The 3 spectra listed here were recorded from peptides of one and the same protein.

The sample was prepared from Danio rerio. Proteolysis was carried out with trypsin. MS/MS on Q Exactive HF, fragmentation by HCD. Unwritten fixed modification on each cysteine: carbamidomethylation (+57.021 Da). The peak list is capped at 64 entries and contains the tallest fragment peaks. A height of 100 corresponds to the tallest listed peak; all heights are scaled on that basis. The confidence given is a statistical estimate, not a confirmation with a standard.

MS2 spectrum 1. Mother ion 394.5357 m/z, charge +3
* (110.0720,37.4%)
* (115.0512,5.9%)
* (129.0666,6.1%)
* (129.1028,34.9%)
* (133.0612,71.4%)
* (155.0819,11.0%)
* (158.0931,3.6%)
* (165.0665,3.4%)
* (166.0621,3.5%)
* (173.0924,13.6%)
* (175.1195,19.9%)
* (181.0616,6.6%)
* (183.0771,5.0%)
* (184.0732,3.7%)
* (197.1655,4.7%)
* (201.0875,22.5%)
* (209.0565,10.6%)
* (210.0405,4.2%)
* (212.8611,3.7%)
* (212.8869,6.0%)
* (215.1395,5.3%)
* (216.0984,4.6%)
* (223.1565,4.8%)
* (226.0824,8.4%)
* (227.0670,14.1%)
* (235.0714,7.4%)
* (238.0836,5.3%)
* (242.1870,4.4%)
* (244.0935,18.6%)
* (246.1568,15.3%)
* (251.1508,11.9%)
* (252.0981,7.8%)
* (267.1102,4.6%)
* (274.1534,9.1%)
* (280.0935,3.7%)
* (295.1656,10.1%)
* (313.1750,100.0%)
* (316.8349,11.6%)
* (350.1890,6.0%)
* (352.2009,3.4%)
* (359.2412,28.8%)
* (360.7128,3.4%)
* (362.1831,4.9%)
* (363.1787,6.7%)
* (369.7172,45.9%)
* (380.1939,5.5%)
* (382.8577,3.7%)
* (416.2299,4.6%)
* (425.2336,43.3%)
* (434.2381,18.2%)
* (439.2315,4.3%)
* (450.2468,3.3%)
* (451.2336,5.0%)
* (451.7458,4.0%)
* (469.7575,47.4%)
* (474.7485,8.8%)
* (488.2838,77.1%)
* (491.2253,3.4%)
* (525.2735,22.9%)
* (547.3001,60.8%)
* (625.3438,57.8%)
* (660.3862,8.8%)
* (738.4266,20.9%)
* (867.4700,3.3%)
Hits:
* DQAELHELAR | 99%
Peak labels:
175.12,y1
246.16,y2
359.24,y3
488.28,y4
625.34,y5
313.18,y5^2+
738.43,y6
369.72,y6^2+
867.47,y7
434.24,y7^2+
469.76,y8^2+
244.09,b2
158.09,y1-17
360.71,y6-18^2+
425.23,y7-18^2+
525.27,y9-17^2+
226.08,b2-18
227.07,b2-17
216.10,a2
173.09,internal AE-28
183.08,internal AE-18
201.09,internal AE
223.16,internal LH-28
251.15,internal LH
267.11,internal HE
362.18,internal ELH-18
380.19,internal ELH
451.23,internal AELH
110.07,immonium H

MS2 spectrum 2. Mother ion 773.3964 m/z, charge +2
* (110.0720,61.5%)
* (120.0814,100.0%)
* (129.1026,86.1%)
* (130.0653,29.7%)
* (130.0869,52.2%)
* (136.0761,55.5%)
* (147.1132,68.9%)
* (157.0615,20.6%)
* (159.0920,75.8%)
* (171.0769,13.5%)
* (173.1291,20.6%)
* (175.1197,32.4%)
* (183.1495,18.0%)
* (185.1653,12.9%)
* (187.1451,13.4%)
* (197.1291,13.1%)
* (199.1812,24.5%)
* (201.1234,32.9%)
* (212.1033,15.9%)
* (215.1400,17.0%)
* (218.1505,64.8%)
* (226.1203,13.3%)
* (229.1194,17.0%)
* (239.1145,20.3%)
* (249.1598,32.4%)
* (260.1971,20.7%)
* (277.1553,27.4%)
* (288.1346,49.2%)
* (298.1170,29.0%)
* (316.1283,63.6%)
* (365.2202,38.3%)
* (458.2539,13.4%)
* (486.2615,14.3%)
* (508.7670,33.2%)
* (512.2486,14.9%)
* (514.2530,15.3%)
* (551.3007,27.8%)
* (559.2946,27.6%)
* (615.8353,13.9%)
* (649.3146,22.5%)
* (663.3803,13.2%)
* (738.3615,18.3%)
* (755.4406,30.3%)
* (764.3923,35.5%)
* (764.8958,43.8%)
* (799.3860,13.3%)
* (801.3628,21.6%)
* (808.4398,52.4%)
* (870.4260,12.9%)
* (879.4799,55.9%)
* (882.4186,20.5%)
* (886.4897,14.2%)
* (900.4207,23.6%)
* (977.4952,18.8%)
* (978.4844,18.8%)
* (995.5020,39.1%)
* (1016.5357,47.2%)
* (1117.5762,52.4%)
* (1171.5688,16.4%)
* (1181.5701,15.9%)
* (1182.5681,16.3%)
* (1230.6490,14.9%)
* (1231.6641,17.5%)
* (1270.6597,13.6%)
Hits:
* EWITHASGIWFAK | 99%
Peak labels:
147.11,y1
218.15,y2
365.22,y3
551.30,y4
808.44,y7
879.48,y8
1016.54,y9
508.77,y9^2+
1117.58,y10
559.29,y10^2+
1230.65,y11
615.84,y11^2+
316.13,b2
738.36,b6
882.42,b8
995.50,b9
1181.57,b10
129.10,y1-18
130.09,y1-17
201.12,y2-17
298.12,b2-18
512.25,b4-18
649.31,b5-18
977.50,b9-18
288.13,a2
764.39,precursor-18^2+
764.90,precursor-17^2+
187.15,internal IT-28
197.13,internal IT-18
215.14,internal IT
239.11,internal TH
110.07,immonium H
120.08,immonium F
159.09,immonium W
1182.57,b10 13C

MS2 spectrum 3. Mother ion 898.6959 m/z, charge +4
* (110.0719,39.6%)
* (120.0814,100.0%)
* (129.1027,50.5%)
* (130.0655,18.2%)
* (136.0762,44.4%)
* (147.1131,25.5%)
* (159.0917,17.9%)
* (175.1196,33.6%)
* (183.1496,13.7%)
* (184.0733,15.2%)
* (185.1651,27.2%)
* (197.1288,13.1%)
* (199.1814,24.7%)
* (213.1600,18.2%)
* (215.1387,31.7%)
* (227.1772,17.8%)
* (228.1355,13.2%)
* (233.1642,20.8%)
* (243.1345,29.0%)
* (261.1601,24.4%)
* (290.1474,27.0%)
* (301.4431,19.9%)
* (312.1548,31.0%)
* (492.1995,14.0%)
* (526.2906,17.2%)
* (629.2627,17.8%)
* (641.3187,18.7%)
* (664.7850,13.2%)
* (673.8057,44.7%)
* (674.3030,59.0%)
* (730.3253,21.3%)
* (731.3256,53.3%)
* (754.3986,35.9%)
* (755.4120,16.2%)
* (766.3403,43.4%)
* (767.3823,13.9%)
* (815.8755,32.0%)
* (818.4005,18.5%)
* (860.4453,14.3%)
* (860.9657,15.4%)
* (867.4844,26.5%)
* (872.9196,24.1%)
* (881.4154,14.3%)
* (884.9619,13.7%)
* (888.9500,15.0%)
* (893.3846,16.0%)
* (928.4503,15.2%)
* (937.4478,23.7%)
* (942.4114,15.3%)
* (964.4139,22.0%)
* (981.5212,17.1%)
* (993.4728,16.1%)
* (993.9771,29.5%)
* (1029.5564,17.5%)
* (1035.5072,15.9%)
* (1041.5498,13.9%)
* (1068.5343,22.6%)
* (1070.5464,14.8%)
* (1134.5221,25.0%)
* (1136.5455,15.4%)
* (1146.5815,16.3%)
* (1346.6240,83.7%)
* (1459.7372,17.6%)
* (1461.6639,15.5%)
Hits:
* DPVLTDILNSYDIFLEIVANPDGLAYTHSDDR | 99%
Peak labels:
175.12,y1
290.15,y2
492.20,y4
629.26,y5
730.33,y6
893.38,y7
964.41,y8
1134.52,y10
673.81,y12^2+
766.34,y14^2+
815.88,y15^2+
993.47,y18^2+
312.15,b3
526.29,b5
641.32,b6
754.40,b7
867.48,b8
981.52,b9
1346.62,b12
1459.74,b13
664.79,y12-18^2+
185.17,internal VL-28
197.13,internal PV
199.18,internal IL-28
213.16,internal VL
215.14,internal LT
227.18,internal IL
228.14,internal LN
233.16,internal IF-28
243.13,internal LE
261.16,internal IF
110.07,immonium H
120.08,immonium F
136.08,immonium Y
674.30,y12^2+ 13C
993.98,y18^2+ 13C

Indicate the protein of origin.
Carboxypeptidase A1 (cpa1, Q4VBJ2).

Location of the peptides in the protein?
EWITHASGIWFAK (181-193), DPVLTDILNSYDIFLEIVANPDGLAYTHSDDR (202-233), DQAELHELAR (324-333).

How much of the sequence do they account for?
Covered residues: 55/418 (13%).